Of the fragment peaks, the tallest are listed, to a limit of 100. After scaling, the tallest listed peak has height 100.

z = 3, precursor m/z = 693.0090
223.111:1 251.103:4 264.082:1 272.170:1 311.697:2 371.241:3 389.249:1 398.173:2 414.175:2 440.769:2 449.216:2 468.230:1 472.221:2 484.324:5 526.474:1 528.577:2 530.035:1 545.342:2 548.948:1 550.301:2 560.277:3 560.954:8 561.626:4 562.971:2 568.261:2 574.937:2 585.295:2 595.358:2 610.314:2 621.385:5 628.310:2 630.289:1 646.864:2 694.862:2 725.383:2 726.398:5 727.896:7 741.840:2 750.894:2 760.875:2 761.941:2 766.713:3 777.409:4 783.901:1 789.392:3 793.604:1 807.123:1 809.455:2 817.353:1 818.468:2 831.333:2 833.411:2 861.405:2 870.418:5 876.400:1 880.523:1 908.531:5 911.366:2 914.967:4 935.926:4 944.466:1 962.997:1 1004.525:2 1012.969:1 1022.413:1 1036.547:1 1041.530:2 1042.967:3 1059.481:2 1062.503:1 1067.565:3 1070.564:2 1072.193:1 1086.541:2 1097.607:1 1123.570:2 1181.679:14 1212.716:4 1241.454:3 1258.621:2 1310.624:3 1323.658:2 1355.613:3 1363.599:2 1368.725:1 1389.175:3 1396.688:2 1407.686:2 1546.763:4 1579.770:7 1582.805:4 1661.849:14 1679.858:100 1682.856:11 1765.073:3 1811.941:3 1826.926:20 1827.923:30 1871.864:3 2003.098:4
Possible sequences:
1. SYFPESWLW(+31.99)EVHLVPR - more likely than not, 70%
2. SYFPESW(+31.99)LWEVHLVPR - less likely, 15%
3. something else - less likely, 15%
Organism: Homo sapiens; Measured neutral mass: 2076.005 Da
Fragment matches for the first candidate: y13 = 1679.858, y14 isotope = 1827.923, y14 = 1826.926, y13-H2O = 1661.849, y5 = 621.385, y4 = 484.324, b2 = 251.103, y12 = 1582.805, int. LW(+31.99)EV = 560.277, y3 = 371.241, y8 = 1067.565, b3 = 398.173, a2 = 223.111, y2 = 272.170

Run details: The biological source of the sample is Homo sapiens. Cleavage enzyme: trypsin. Run on maXis.